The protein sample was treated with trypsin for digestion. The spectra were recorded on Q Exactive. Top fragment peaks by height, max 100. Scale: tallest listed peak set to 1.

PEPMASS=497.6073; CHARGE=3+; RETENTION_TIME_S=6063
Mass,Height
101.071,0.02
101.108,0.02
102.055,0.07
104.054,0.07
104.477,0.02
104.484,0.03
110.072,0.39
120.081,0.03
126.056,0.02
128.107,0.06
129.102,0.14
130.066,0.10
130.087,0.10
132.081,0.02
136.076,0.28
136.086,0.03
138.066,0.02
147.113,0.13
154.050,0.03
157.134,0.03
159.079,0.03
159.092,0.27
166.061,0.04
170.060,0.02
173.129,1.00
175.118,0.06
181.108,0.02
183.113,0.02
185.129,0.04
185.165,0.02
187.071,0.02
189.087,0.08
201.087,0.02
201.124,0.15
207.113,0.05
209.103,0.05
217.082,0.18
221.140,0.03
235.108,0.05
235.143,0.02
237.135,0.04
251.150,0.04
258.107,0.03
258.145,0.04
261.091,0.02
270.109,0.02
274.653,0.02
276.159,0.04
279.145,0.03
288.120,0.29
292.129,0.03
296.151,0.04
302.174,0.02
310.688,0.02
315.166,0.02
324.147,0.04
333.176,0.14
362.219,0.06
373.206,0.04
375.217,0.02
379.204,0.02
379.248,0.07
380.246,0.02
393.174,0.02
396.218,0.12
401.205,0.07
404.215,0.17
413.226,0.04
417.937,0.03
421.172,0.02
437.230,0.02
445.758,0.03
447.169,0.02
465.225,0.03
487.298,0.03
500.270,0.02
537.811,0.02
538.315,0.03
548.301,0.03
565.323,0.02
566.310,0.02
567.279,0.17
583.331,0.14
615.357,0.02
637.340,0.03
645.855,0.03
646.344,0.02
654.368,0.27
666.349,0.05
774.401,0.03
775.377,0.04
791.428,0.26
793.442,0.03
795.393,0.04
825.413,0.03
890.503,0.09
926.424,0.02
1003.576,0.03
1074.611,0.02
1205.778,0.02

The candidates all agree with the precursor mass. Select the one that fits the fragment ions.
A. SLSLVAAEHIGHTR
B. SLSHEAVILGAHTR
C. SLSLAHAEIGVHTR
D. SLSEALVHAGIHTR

Answer D: SLSEALVHAGIHTR. Totals of matched b and y ions: 6 for A, 6 for B, 5 for C and 14 for D.

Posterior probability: 0.99
Peak annotations: 173.129 a_2+; 110.072 imm H; 288.120 internal SEA; 654.368 y_6+; 791.428 y_7+; 217.082 internal SE; 201.124 b_2+; 583.331 y_5+; 396.218 y_7++; 890.503 y_8+; 189.087 internal SE-CO; 102.055 imm E; 401.205 internal LSEA; 175.118 y_1+; 209.103 internal HA; 207.113 y_3++; 251.150 internal IH; 185.129 internal AL; 413.226 y_3+; 237.135 internal VH; 157.134 internal AL-CO; 445.758 y_8++; 645.855 y_12++; 637.340 y_6-NH3+; 774.401 y_7-NH3+; 1003.576 y_9+; 566.310 y_5-NH3+; 183.113 b_2-H2O+; 565.323 y_5-H2O+; 270.109 internal SEA-H2O; 181.108 internal HA-CO; 1074.611 y_10+; 537.811 y_10++; 201.087 internal EA
Probable co-eluting peptide: KIHWMEVYAGEK (3+, m/z 497.59): 147.113 y_1+; 333.176 y_3+; 379.248 b_3+; 404.215 y_4+; 567.279 y_5+; 666.349 y_6+; 795.393 y_7+; 825.413 b_6+; 926.424 y_8+